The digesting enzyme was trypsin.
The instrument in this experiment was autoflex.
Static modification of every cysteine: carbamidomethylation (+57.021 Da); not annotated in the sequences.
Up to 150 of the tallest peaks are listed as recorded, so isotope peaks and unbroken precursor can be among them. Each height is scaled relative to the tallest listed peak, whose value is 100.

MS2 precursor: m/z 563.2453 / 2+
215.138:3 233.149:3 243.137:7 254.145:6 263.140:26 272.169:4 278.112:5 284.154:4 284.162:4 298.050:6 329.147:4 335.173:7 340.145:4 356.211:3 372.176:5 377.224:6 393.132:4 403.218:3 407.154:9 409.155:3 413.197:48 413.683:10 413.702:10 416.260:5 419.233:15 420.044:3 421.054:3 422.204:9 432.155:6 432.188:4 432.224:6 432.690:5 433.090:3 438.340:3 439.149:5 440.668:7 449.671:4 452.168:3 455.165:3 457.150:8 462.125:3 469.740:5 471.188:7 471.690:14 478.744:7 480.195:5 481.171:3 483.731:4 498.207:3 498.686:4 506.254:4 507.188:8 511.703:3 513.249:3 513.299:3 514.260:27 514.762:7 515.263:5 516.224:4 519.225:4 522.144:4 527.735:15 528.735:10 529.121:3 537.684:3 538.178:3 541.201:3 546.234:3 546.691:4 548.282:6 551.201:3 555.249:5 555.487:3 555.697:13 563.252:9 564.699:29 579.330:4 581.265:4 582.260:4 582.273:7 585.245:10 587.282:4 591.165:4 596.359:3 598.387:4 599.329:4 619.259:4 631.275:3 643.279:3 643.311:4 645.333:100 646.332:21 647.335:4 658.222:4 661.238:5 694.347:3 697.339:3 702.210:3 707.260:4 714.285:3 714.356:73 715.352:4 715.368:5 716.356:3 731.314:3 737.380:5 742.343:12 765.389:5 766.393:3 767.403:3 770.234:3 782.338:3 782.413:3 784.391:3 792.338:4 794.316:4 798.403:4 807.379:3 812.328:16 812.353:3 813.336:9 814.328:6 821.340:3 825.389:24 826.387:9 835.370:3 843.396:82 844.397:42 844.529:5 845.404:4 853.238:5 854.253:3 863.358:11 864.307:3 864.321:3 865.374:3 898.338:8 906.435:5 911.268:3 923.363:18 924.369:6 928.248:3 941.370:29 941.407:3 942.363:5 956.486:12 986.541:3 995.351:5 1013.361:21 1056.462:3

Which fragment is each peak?
ion	m/z
y_2 +PF	263.140
y_3 +R	419.233
y_4 +E	548.282
y_5 +P	645.333
y_6 +S[Phospho]	812.328
y_7 +E	941.370
y_7(2+)	471.188
y_8(2+) +L	527.735
b_4	481.171
b_6 +PE	707.260
b_7 +R	863.358
b_7(2+)	432.188
y_6-98	714.356
y_6-18	794.316
y_7-98	843.396
y_7-18	923.363
y_7-98(2+)	422.204
y_8-98	956.486
y_8-98(2+)	478.744
y_8-17(2+)	519.225
b_7-98	765.389
a_7	835.370
p-98(2+)	514.260
p(2+)	563.252
p-98(2+) M+1	514.762
p-98(2+) M+2	515.263
y_5 M+1	646.332
y_5 M+2	647.335
b_7-98 M+1	766.393
y_6 M+1	813.336
y_7-98 M+1	844.397
y_7-98 M+2	845.404
y_7-18 M+1	924.369

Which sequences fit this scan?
{"ALES[Phospho]PERPF": "99%"}

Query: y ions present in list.
y2, y3, y4, y5, y6, y7 and y8.

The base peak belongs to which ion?
That's y_5 at m/z 645.333, in other words the last 5 residues (PERPF), charge 1+.